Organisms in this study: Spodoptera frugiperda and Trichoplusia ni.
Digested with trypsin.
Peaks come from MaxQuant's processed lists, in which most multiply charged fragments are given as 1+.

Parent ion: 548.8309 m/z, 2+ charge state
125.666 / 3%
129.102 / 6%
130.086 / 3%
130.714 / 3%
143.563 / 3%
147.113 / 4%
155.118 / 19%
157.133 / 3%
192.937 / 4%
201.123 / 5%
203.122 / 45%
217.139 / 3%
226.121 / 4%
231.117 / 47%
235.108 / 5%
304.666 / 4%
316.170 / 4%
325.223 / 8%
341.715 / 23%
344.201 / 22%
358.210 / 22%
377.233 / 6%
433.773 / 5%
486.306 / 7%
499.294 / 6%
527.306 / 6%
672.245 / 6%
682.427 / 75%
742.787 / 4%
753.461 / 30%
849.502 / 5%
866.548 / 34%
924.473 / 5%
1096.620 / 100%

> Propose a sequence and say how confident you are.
{"VMLAPVKPNK": "almost certain"}

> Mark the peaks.
147.113,y1
358.210,y3
486.306,y4
682.427,y6
341.715,y6++
753.461,y7
377.233,y7++
866.548,y8
433.773,y8++
499.294,y9++
231.117,b2
344.201,b3
129.102,y1-H2O
130.086,y1-NH3
203.122,a2
316.170,internal-MLA
325.223,internal-PVK

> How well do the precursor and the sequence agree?
m/z (calc) = 548.8310; error = -0.2 ppm.

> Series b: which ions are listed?
b2 and b3.